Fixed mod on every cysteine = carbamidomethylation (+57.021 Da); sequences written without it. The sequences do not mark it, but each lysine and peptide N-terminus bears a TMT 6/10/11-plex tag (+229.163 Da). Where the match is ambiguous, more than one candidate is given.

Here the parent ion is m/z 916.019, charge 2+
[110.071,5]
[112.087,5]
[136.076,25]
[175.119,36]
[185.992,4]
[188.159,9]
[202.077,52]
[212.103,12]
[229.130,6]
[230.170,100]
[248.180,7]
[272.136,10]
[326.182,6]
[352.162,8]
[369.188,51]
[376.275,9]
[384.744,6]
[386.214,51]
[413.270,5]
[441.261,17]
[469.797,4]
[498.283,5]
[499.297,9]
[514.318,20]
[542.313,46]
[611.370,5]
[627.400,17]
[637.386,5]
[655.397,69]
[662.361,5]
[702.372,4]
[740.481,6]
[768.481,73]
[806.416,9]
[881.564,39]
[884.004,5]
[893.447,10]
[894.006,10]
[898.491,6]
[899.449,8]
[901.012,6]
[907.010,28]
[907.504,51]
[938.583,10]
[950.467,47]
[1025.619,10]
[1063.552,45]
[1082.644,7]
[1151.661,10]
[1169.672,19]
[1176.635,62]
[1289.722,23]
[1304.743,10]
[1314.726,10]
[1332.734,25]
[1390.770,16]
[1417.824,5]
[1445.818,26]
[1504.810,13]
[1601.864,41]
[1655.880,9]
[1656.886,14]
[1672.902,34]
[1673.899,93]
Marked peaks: 175.119 y1 +R; 386.214 y3 +PN; 499.297 y4 +I; 662.361 y5 +Y; 806.416 y7 +GS; 893.447 y8 +S; 950.467 y9 +G; 1063.552 y10 +I; 1176.635 y11 +I; 1289.722 y12 +I; 1390.770 y13 +T; 1504.810 y14 +N; 441.261 b2 +PN; 542.313 b3 +T; 655.397 b4 +I; 768.481 b5 +I; 881.564 b6 +I; 938.583 b7 +G; 1025.619 b8 +S; 1082.644 b9 +G; 1169.672 b10 +S; 1332.734 b11 +Y; 1445.818 b12 +I; 272.136 y2-NH3; 369.188 y3-NH3; 637.386 b4-H2O; 1151.661 b10-H2O; 1314.726 b11-H2O; 413.270 a2; 514.318 a3; 627.400 a4; 740.481 a5; 1304.743 a11; 1417.824 a12; 907.010 p-H2O++; 907.504 p-NH3++; 212.103 int. PN; 112.087 immonium R-NH3; 136.076 immonium Y; 230.170 tag ion
Interpretation: PNTIIIGSGSYIPNR
Assignment confidence: 0.99
Other possibilities: none
Modifications: only the fixed ones
Backbone bonds with an ion: 13 of 14
Order not shown by the fragments: P13-N14

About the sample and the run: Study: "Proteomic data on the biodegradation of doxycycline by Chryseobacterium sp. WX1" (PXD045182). In terms of species, the sample is from Chryseobacterium sp. P567. Experimental condition: strain: WX1; material: cells; time: 24 h; medium: doxycycline degradation medium. The protein sample was treated with trypsin for digestion. Fragment spectra were generated by HCD and measured on Orbitrap Exploris 480.